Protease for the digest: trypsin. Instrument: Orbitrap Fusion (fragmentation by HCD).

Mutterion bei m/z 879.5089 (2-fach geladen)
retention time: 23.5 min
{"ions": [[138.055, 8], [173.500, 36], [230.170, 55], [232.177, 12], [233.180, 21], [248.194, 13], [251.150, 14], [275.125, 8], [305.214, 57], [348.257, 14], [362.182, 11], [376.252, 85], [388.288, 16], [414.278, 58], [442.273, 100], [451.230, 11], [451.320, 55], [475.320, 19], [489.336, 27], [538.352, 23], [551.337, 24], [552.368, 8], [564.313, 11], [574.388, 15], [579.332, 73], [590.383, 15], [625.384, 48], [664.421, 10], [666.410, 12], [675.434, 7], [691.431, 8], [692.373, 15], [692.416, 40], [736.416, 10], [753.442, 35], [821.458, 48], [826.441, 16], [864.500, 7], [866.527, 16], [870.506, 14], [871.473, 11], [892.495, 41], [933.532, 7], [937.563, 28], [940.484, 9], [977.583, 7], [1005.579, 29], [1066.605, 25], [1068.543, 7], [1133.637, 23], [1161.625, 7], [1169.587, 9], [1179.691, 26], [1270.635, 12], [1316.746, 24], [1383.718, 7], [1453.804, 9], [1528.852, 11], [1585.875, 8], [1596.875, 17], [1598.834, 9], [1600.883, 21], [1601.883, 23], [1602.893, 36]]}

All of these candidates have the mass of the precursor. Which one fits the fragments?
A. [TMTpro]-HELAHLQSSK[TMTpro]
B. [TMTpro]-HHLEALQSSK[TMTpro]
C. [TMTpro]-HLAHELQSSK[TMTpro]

Select B ([TMTpro]-HHLEALQSSK[TMTpro]). A count of matched b and y ions gives 10 for A, 16 for B and 10 for C.

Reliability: 99%
Annotated peaks:
y1+ +K[TMTpro]	451.32
y2+ +S	538.35
y3+ +S	625.38
y4+ +Q	753.44
y5+ +L	866.53
y6+ +A	937.56
y7+ +E	1066.61
y8+ +L	1179.69
y9+ +H	1316.75
b1+ +[TMTpro]-H	442.27
b2+ +H	579.33
b3+ +L	692.42
b4+ +E	821.46
b5+ +A	892.50
b6+ +L	1005.58
b7+ +Q	1133.64
y4-NH3+	736.42
a1+	414.28
a2+	551.34
a3+	664.42
a5+	864.50
a6+	977.58
precursor-H2O++	870.51
internal-HL	251.15
internal-HLEA	451.23
intact tag	305.21
Likely interfering peptide: [TMTpro]-AITTQNC[Carbamidomethyl]NTK[TMTpro] (2+), giving b2+ 489.34, y2+ 552.37, b3+ 590.38, y3+ 666.41, b4+ 691.43, y4+ 826.44, b6+ 933.53, y5+ 940.48, y6+ 1068.54, y7+ 1169.59, y8+ 1270.64, y9+ 1383.72